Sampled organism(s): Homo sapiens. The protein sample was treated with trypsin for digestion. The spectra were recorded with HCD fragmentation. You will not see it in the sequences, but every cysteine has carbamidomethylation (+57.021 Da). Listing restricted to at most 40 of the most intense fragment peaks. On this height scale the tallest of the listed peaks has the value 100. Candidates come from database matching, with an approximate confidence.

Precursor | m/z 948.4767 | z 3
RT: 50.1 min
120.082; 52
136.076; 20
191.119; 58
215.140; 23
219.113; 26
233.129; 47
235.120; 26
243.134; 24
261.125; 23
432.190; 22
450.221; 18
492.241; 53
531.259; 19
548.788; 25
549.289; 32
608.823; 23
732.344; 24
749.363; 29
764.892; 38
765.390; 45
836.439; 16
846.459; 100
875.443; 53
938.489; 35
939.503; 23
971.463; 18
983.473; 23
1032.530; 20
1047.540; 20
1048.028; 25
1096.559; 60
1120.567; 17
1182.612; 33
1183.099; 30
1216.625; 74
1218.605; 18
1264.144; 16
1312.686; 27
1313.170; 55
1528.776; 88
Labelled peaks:
120.082  Imm-F
136.076  Imm-Y
191.119  a2
219.113  b2
233.129  int(PY-CO)
235.120  int(PH)
261.125  int(PY)
432.190  int(PYGN)
450.221  y4
531.259  int(PYGNV)
549.289  y5
608.823  y11++
732.344  b7-NH3
749.363  b7
764.892  y15++
765.390  y15++ isotope
846.459  y8
875.443  y25+++
938.489  y18++
1032.530  y9
1047.540  y20++
1182.612  y23++
1216.625  y11
1264.144  y24++
1528.776  y15
Best candidate: AFPYGNVAFPHLPGSAPSWPSLVDTSK with an M+1 precursor
Reliability: 65%
Next best: AFPYGN[Deamidated]VAFPHLPGSAPSWPSLVDTSK (confidence 20%)
Deamidation and a 13C precursor both add about 1 Da.
Species: Homo sapiens
Measured neutral mass: 2842.408 Da (M+1 peak)